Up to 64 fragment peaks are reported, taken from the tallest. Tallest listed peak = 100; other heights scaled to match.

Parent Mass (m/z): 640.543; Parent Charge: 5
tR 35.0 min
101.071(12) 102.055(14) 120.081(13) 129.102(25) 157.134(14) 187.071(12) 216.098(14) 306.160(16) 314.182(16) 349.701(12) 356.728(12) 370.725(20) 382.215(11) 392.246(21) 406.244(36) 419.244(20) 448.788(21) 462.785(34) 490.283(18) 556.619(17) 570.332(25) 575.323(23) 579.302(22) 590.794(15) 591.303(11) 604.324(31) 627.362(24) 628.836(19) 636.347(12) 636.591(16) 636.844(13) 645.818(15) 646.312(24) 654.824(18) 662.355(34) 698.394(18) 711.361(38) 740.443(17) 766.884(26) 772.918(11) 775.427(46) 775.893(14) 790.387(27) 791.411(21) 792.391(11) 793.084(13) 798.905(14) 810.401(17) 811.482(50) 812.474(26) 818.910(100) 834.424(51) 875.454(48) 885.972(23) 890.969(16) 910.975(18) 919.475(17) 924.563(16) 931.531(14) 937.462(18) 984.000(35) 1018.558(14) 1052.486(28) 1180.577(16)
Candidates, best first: {"GAPPRAHYAVHVPGGEAIGELTSGVLSPSLMK": 0.90}
Molecular formula: C142H228N40O42S; Intensity explained: 30%; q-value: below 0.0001; Organism: Akkermansia muciniphila; Measured neutral mass: 3197.679 Da; Stretches of unproven order: G1-H11, P13-E16, L21-T22, G24-L26, P28-K32
Identified fragments:
* 101.071 = a2
* 102.055 = Imm-E
* 129.102 = y1-H2O
* 556.619 = b17+++
* 575.323 = y5
* 579.302 = b11++
* 628.836 = b12++
* 662.355 = y6
* 790.387 = b16-NH3++
* 798.905 = b16++
* 834.424 = b17++
* 875.454 = b27+++
* 885.972 = y18-H2O++
* 890.969 = b18++
* 919.475 = b19++
* 931.531 = y9
* 984.000 = b20++
* 1018.558 = y10
Probably co-isolated: KRNLDLALSQIQKDFGENAIMR, 4+, precursor 640.85. Ions: y2 306.160, y3 419.244, y4 490.283, y5 604.324, b5 627.362, b6 740.443, b7 811.482, b8 924.563, y8 937.462, y9 1052.486, y10 1180.577

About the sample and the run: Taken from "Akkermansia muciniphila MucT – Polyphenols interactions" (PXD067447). Species sampled: Akkermansia muciniphila ATCC BAA-835. Experimental condition: strain: MucT (ATCC BAA-835); material: cells; medium: basal medium; treatment: vehicle control; time: 12 h. Digestion was done with trypsin. Instrument: Orbitrap Exploris 480; fragmentation: HCD.